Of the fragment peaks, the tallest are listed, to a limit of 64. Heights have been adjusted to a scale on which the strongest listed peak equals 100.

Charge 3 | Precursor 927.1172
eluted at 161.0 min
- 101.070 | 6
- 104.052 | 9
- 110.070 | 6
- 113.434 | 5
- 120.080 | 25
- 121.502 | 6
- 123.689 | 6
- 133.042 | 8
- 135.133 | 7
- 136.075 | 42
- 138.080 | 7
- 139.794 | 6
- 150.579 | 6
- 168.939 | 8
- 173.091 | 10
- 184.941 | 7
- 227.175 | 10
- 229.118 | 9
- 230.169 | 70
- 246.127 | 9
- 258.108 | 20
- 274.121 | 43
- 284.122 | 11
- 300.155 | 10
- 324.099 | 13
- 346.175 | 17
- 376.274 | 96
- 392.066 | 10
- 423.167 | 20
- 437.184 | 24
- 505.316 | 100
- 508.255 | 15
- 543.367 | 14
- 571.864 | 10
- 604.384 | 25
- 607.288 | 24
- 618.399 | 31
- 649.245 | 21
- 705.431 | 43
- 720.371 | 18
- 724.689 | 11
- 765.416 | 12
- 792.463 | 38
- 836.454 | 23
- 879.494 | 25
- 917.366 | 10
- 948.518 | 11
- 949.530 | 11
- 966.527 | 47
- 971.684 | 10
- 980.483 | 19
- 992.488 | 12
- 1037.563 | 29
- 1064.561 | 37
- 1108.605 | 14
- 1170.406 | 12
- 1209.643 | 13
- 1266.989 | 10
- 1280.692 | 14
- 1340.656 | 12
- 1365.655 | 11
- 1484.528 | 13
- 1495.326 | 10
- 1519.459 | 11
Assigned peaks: {"376.274": "y1 +K(+229.16)", "505.316": "y2 +E", "618.399": "y3 +L", "705.431": "y4 +S", "792.463": "y5 +S", "879.494": "y6 +S", "966.527": "y7 +S", "1037.563": "y8 +A", "1108.605": "y9 +A", "1209.643": "y10 +T", "1280.692": "y11 +A", "274.121": "b2 +LC(+57.02)", "437.184": "b3 +Y", "607.288": "b5 +VA", "720.371": "b6 +L", "948.518": "y7-18", "246.127": "a2", "173.091": "int AT", "229.118": "int LD", "258.108": "int EQ", "300.155": "int ALD", "324.099": "int C(+57.02)Y", "423.167": "int C(+57.02)YV", "101.070": "imm. Q", "104.052": "imm. M", "120.080": "imm. F", "133.042": "imm. C(cam)", "136.075": "imm. Y", "230.169": "cleaved tag"}
Call: LC(+57.02)YVALDFEQEMATAASSSSLEK(+229.16)
Probability: 99%
Chemical formula: C117[13C]4H192N27[15N]O42S2
Monoisotopic mass: 2778.3295 Da
Bonds covered: 15 of 22
Measured neutral mass: 2778.330 Da

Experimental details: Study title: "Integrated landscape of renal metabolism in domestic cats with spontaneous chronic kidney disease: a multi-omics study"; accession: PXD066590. Organism of origin: Felis catus. The study profiles metabolic reprogramming in the kidneys of domestic cats with spontaneous chronic kidney disease, comparing healthy controls, early-stage (IRIS 1/2) and late-stage (IRIS 3/4) CKD. Renal cortex and medulla proteomes were measured with TMT 6-plex multiplexing, with pooled reference channels in every set, alongside serum metabolomics and tissue RNA-seq. The protein sample was treated with trypsin for digestion. Data were collected on Orbitrap Fusion Lumos.